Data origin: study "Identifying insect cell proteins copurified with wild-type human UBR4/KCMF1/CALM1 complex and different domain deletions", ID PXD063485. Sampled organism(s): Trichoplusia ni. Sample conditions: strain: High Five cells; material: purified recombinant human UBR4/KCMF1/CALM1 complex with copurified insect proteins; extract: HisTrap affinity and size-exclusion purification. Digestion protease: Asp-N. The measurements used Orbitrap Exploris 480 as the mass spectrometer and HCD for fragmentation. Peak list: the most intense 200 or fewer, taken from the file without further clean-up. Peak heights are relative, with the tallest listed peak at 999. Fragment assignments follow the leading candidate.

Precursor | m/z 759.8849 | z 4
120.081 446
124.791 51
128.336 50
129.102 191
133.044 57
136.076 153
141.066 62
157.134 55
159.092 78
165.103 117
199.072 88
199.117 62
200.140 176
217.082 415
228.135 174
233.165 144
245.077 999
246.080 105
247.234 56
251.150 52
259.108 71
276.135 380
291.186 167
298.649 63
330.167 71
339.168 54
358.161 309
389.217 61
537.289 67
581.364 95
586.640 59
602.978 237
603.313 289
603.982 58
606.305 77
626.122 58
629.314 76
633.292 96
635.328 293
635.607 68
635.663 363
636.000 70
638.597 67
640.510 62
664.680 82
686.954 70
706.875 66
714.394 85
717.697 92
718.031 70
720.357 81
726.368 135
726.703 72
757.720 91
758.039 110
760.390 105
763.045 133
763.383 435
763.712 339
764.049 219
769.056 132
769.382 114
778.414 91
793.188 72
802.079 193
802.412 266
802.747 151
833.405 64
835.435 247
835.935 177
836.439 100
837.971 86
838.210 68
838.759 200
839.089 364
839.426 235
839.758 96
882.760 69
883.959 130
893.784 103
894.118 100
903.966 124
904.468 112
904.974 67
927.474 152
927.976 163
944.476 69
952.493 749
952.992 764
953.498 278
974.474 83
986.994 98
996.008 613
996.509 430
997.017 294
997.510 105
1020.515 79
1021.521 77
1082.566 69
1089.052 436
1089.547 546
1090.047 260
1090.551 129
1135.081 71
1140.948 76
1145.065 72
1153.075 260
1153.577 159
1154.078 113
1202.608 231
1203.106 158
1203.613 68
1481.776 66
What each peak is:
* 581.364 = y4
* 291.186 = y4++
* 778.414 = y14++
* 835.435 = y15++
* 903.966 = y16++
* 602.978 = y16+++
* 952.493 = y17++
* 635.328 = y17+++
* 996.008 = y18++
* 1089.052 = y19++
* 726.368 = y19+++
* 1153.075 = y20++
* 769.056 = y20+++
* 1202.608 = y21++
* 802.079 = y21+++
* 893.784 = y23+++
* 245.077 = b2
* 358.161 = b3
* 633.292 = b5
* 251.150 = y2-H2O
* 986.994 = y18-H2O++
* 217.082 = a2
* 330.167 = a3
* 200.140 = internal QV-CO
* 228.135 = internal QV
* 276.135 = internal FQ
* 389.217 = internal IFQ
* 120.081 = imm F
* 159.092 = imm W
* 246.080 = b2 M+1
* 603.313 = y16+++ M+1
* 635.663 = y17+++ M+1
* 636.000 = y17+++ M+2
* 726.703 = y19+++ M+1
* 802.412 = y21+++ M+1
* 802.747 = y21+++ M+2
* 835.935 = y15++ M+1
* 836.439 = y15++ M+2
* 894.118 = y23+++ M+1
* 904.468 = y16++ M+1
* 904.974 = y16++ M+2
* 952.992 = y17++ M+1
* 953.498 = y17++ M+2
* 996.509 = y18++ M+1
* 997.017 = y18++ M+2
* 1089.547 = y19++ M+1
* 1090.047 = y19++ M+2
* 1090.551 = y19++ M+3
* 1153.577 = y20++ M+1
* 1154.078 = y20++ M+2
* 1203.106 = y21++ M+1
* 1203.613 = y21++ M+2
Leading candidate: DEIFQVQWSPHNETILASSGTDRRLH
Estimated probability: 90%
Calculated mass: 3035.4849 Da; Bond coverage: 11 of 25; Organism: Trichoplusia ni; Observed mass: 3035.510 Da; Termini: one end was not made by the enzyme; Order taken from the database: D1-E2, F4-Q5, E13-D22, R23-H26